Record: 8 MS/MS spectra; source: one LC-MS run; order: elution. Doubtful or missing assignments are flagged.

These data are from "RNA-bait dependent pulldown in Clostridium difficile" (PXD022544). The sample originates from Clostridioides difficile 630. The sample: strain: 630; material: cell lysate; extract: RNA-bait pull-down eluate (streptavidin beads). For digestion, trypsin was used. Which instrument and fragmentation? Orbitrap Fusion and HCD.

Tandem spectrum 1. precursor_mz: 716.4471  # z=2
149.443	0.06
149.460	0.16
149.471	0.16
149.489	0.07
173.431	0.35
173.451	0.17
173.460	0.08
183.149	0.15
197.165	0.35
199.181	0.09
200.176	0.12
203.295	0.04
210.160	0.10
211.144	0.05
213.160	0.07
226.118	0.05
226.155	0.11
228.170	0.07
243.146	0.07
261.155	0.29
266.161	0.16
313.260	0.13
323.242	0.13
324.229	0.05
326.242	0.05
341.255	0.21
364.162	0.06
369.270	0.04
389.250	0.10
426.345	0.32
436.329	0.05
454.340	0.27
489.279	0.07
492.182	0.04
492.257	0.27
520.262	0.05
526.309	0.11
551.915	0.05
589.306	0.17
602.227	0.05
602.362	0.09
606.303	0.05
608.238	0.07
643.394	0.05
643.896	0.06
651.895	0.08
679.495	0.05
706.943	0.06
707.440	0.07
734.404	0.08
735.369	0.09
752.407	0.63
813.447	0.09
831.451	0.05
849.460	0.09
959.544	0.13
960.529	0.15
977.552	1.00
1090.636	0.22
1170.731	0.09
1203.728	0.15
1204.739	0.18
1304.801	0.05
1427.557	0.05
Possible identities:
1. KVLLPKPEHKNK selected as M+1 - firm, 99%
Calculated monoisotopic mass: 1429.8769 Da; Share of listed intensity explained: 73%; Bond coverage: 8 of 11
Fragment assignments: {"a2": 200.176, "b2-18": 210.160, "b2-17": 211.144, "int. VL": 213.160, "int. PK": 226.155, "b2": 228.170, "y2-18": 243.146, "y2": 261.155, "int. HK": 266.161, "a3": 313.260, "b3-18": 323.242, "b3-17": 324.229, "int. VLL": 326.242, "b3": 341.255, "int. PEH": 364.162, "y3": 389.250, "a4": 426.345, "b4-18": 436.329, "b4": 454.340, "y8^2": 489.279, "int. KPEH": 492.257, "y4": 526.309, "int. PKPEH": 589.306, "y10^2": 602.362, "int. PEHKN": 606.303, "y11-17^2": 643.394, "y11-17^2 iso1": 643.896, "y11^2": 651.895, "b6": 679.495, "parent-18^2": 706.943, "parent-17^2": 707.440, "y6-18": 734.404, "y6-17": 735.369, "y6": 752.407, "y8-18": 959.544, "y8-17": 960.529, "y8": 977.552, "y9": 1090.636, "b10": 1170.731, "y10": 1203.728, "y10 iso1": 1204.739}

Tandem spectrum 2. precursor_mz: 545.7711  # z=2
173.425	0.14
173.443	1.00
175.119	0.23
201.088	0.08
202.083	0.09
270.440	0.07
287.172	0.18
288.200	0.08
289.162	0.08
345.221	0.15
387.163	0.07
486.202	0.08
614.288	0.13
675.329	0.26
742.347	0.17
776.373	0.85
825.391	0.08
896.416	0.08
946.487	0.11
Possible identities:
1. SGGITM[Oxidation]SH[Oxidation]LR - fair, 70%
Fragment assignments: {"y1": 175.119, "b3": 202.083, "y2": 288.200, "y5": 675.329, "y6": 776.373, "y8": 946.487}

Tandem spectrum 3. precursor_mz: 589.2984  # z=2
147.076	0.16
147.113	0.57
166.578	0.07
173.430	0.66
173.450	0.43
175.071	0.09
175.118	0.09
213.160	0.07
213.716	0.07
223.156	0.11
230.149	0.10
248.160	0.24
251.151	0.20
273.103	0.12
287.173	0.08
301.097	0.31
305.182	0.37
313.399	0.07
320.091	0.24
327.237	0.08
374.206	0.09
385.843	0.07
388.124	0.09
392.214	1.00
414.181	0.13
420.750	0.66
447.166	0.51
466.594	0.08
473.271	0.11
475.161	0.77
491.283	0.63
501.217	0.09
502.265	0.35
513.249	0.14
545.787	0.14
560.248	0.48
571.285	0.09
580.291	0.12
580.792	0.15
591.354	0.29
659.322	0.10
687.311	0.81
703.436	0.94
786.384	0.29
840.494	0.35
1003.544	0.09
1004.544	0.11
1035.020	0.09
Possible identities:
1. SSM[Dioxidation]HLVVSGTK - good, 90%
Calculated monoisotopic mass: 1176.5809 Da; Mass error: +1.2 ppm; Share of listed intensity explained: 77%; Bond coverage: 9 of 10
Fragment assignments: {"a2": 147.076, "y1": 147.113, "b2": 175.071, "int. LV": 213.160, "int. HL-28": 223.156, "y2-18": 230.149, "y2": 248.160, "int. HL": 251.151, "int. M[Dioxidation]H-28": 273.103, "y3-18": 287.173, "int. M[Dioxidation]H": 301.097, "y3": 305.182, "b3-18": 320.091, "y4-18": 374.206, "y4": 392.214, "int. M[Dioxidation]HL": 414.181, "y8^2": 420.750, "a4": 447.166, "y5-18": 473.271, "b4": 475.161, "y5": 491.283, "y9^2": 502.265, "int. M[Dioxidation]HLV": 513.249, "y10^2": 545.787, "parent-18^2": 580.291, "parent-18^2 iso1": 580.792, "a6": 659.322, "b6": 687.311, "y7": 703.436, "b7": 786.384, "y8": 840.494}

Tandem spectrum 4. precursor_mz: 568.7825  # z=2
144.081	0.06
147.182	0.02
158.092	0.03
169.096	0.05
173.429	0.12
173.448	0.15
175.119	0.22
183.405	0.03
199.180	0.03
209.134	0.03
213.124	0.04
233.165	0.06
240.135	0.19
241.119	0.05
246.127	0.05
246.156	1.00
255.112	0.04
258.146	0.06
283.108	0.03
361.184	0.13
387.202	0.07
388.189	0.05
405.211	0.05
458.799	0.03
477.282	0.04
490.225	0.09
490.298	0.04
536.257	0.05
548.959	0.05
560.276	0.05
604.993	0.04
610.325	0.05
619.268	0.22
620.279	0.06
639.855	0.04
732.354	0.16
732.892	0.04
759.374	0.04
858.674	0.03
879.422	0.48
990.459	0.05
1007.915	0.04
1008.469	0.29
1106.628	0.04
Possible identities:
1. KEFIEEN[Deamidated]AR - firm, 99%
Calculated monoisotopic mass: 1135.5510 Da; Mass error: -0.4 ppm; Share of listed intensity explained: 71%; Bond coverage: 8 of 8
Fragment assignments: {"y1-17": 158.092, "y1": 175.119, "b2-18": 240.135, "b2-17": 241.119, "y2": 246.156, "b2": 258.146, "y3": 361.184, "b3-18": 387.202, "b3-17": 388.189, "b3": 405.211, "y4": 490.225, "parent-17^2": 560.276, "y5": 619.268, "y6": 732.354, "y7": 879.422, "y8-18": 990.459, "y8": 1008.469}

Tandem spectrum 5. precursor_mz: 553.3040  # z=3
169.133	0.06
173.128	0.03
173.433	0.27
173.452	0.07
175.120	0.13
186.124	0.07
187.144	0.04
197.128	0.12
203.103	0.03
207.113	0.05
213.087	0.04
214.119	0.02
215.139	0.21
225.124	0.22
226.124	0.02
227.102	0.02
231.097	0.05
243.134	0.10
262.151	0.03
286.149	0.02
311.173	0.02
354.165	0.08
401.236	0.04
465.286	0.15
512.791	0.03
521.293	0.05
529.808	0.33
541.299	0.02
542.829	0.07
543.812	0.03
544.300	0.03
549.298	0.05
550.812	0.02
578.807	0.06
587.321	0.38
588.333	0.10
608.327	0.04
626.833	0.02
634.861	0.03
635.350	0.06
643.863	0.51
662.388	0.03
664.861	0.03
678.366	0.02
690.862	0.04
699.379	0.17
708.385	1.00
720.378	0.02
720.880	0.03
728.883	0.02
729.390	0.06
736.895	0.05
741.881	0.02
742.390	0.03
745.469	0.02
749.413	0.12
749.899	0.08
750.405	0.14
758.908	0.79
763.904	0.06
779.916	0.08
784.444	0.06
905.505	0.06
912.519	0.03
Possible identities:
1. [Acetyl]-VTEIDEKGRVNLSR - good, 85%
Calculated monoisotopic mass: 1656.8795 Da; Mass error: +6.4 ppm; Share of listed intensity explained: 72%; Bond coverage: 9 of 13
Fragment assignments: {"y1": 175.120, "int. KG": 186.124, "int. TE-28": 203.103, "int. TE-18": 213.087, "int. VN": 214.119, "a2": 215.139, "b2-18": 225.124, "int. TE": 231.097, "b2": 243.134, "y2": 262.151, "b3-18": 354.165, "y7^2": 401.236, "y8^2": 465.286, "y9-17^2": 521.293, "y9^2": 529.808, "y10-17^2": 578.807, "y10^2": 587.321, "y11-18^2": 634.861, "y11-17^2": 635.350, "y11^2": 643.863, "y12-18^2": 699.379, "y12^2": 708.385, "b13^2": 742.390, "y13-18^2": 749.899, "y13-18^2 iso1": 750.405, "y13^2": 758.908, "y7-17": 784.444}

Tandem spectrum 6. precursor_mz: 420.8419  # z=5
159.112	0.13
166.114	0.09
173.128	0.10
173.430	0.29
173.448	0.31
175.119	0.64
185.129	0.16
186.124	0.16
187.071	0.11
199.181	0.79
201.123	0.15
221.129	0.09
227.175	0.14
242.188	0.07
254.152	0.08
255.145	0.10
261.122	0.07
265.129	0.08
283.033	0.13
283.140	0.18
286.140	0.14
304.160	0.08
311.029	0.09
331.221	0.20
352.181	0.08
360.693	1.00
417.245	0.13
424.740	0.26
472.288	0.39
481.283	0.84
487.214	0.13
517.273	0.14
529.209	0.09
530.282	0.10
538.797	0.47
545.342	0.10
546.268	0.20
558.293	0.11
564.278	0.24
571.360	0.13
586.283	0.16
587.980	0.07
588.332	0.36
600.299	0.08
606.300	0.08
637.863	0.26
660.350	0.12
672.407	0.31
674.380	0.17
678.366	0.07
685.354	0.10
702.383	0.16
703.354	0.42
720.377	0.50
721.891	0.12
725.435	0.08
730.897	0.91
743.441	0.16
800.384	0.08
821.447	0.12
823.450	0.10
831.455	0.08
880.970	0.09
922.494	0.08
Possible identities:
1. IILN[Deamidated]GKGEVVDIKPYERR - good, 90%
Calculated monoisotopic mass: 2099.1739 Da; Mass error: -0.4 ppm; Share of listed intensity explained: 62%; Bond coverage: 13 of 17
Fragment assignments: {"y2^2": 166.114, "y1": 175.119, "int. GK": 186.124, "int. GE": 187.071, "a2": 199.181, "b2": 227.175, "int. IK": 242.188, "int. PY": 261.122, "int. LN[Deamidated]G": 286.140, "y2": 331.221, "y5-17^2": 352.181, "y5^2": 360.693, "y6^2": 424.740, "y7^2": 481.283, "y8-17^2": 530.282, "y8^2": 538.797, "int. PYER": 546.268, "y9^2": 588.332, "y4-17": 606.300, "y10^2": 637.863, "y11^2": 702.383, "y5-17": 703.354, "y5": 720.377, "y12-18^2": 721.891, "y12^2": 730.897, "y14^2": 823.450, "y15^2": 880.970}

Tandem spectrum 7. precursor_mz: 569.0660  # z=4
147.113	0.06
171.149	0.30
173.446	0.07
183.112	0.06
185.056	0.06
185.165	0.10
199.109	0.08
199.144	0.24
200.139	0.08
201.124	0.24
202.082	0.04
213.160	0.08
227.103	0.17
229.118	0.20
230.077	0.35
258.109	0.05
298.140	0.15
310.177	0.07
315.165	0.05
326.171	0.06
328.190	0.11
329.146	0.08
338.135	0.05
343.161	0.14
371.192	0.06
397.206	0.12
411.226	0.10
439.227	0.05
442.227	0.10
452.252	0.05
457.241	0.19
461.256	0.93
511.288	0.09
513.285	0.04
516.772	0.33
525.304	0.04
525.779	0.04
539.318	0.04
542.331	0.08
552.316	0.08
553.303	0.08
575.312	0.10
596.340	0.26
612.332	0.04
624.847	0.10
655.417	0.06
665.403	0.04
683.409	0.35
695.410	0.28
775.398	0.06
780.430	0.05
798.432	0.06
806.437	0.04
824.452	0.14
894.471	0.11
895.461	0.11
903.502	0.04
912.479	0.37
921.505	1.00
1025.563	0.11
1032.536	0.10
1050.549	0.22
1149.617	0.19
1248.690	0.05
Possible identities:
1. KAQELIN[Deamidated]NIVVEPEVGKTYK - fair, 80%
2. KAQELINN[Deamidated]IVVEPEVGKTYK - speculative, 20%
Fragment assignments, taking the likeliest candidate: {"y1": 147.113, "int. VV-28": 171.149, "b2-17": 183.112, "int. IV-28": 185.165, "int. EP-28": 199.109, "int. VV": 199.144, "b2": 200.139, "int. IN[Deamidated]-28": 201.124, "int. N[Deamidated]N-28": 202.082, "int. IV": 213.160, "int. EP": 227.103, "int. IN[Deamidated]": 229.118, "int. N[Deamidated]N": 230.077, "int. QE": 258.109, "y2": 310.177, "int. VEP": 326.171, "int. AQE": 329.146, "int. IN[Deamidated]N": 343.161, "int. QEL": 371.192, "y3": 411.226, "b4-18": 439.227, "int. AQEL": 442.227, "y8-18^2": 452.252, "b4": 457.241, "y8^2": 461.256, "int. PEVGK": 511.288, "b9^2": 513.285, "y9-18^2": 516.772, "y9^2": 525.779, "y4": 539.318, "b5-18": 552.316, "b5-17": 553.303, "y10^2": 575.312, "y5": 596.340, "int. PEVGKT": 612.332, "y11^2": 624.847, "a6": 655.417, "b6-18": 665.403, "b6": 683.409, "y6": 695.410, "b7-18": 780.430, "b7": 798.432, "y7-18": 806.437, "y7": 824.452, "b8-18": 894.471, "b8-17": 895.461, "y8-18": 903.502, "b8": 912.479, "y8": 921.505, "b9": 1025.563, "y9-18": 1032.536, "y9": 1050.549, "y10": 1149.617, "y11": 1248.690}

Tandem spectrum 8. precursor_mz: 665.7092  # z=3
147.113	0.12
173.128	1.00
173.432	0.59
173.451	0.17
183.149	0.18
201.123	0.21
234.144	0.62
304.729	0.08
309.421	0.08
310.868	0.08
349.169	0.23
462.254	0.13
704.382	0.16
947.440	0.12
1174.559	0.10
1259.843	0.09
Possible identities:
1. SITTYKKNELIEIIN[Deamidated]SK - good, 90%
Calculated monoisotopic mass: 1994.0936 Da; Mass error: +6.1 ppm; Share of listed intensity explained: 62%; Bond coverage: 6 of 16
Fragment assignments: {"y1": 147.113, "a2": 173.128, "b2": 201.123, "y2": 234.144, "y3": 349.169, "y4": 462.254, "y6": 704.382}